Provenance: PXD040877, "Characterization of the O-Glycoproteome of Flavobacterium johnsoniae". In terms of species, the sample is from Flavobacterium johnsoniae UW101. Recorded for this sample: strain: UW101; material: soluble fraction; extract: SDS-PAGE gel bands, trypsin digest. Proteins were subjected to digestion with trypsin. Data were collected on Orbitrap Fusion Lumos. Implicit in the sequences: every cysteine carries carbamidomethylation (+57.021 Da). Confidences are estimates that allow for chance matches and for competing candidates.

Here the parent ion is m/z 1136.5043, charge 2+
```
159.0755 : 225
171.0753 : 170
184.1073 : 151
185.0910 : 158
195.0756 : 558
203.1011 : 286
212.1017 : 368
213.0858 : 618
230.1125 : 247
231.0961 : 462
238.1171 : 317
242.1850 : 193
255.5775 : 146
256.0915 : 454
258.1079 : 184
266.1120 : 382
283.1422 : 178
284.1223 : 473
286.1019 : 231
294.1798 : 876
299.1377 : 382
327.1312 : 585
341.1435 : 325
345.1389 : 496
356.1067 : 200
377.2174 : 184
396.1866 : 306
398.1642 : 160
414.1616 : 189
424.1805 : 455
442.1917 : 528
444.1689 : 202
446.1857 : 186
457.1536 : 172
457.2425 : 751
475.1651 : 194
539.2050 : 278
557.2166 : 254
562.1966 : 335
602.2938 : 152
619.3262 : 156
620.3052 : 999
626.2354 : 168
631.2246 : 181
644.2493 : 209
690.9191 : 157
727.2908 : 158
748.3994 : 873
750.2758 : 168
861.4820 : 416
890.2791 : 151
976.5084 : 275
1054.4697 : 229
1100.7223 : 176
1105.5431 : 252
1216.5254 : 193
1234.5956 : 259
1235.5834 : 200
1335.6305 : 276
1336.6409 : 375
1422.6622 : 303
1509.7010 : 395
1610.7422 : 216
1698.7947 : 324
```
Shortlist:
- ETAGTDSTSSTEEDLKYYFK, 99%
PTMs: none
Elemental formula: C98H146N22O40
Error: -5.6 ppm
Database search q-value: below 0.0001
Source protein: DUF306 domain-containing protein (Fjoh_4623, A5FB06)
Taxon: Flavobacterium johnsoniae
Measured neutral mass: 2270.994 Da
Order taken from the database: E1-T2, A3-S7, F19-K20
Interpreted peaks:
```
159.0755 : 225 [int. GT]
171.0753 : 170 [?]
184.1073 : 151 [?]
185.0910 : 158 [?]
195.0756 : 558 [?]
203.1011 : 286 [a2]
212.1017 : 368 [int. TAG-H2O]
213.0858 : 618 [b2-H2O]
230.1125 : 247 [int. TAG]
231.0961 : 462 [b2]
238.1171 : 317 [?]
242.1850 : 193 [int. LK]
255.5775 : 146 [?]
256.0915 : 454 [?]
258.1079 : 184 [?]
266.1120 : 382 [?]
283.1422 : 178 [?]
284.1223 : 473 [b3-H2O]
286.1019 : 231 [?]
294.1798 : 876 [y2]
299.1377 : 382 [int. YY-CO]
327.1312 : 585 [int. YY]
341.1435 : 325 [b4-H2O]
345.1389 : 496 [int. AGTD]
356.1067 : 200 [?]
377.2174 : 184 [?]
396.1866 : 306 [?]
398.1642 : 160 [?]
414.1616 : 189 [?]
424.1805 : 455 [?]
442.1917 : 528 [b5-H2O]
444.1689 : 202 [?]
446.1857 : 186 [?]
457.1536 : 172 [?]
457.2425 : 751 [y3]
475.1651 : 194 [int. TEED]
539.2050 : 278 [?]
557.2166 : 254 [b6-H2O]
562.1966 : 335 [?]
602.2938 : 152 [y4-H2O]
619.3262 : 156 [?]
620.3052 : 999 [y4]
626.2354 : 168 [?]
631.2246 : 181 [?]
644.2493 : 209 [b7-H2O]
690.9191 : 157 [?]
727.2908 : 158 [?]
748.3994 : 873 [y5]
750.2758 : 168 [?]
861.4820 : 416 [y6]
890.2791 : 151 [?]
976.5084 : 275 [y7]
1054.4697 : 229 [?]
1100.7223 : 176 [?]
1105.5431 : 252 [y8]
1216.5254 : 193 [?]
1234.5956 : 259 [y9]
1235.5834 : 200 [?]
1335.6305 : 276 [y10]
1336.6409 : 375 [y10 isotope]
1422.6622 : 303 [y11]
1509.7010 : 395 [y12]
1610.7422 : 216 [y13]
1698.7947 : 324 [?]
```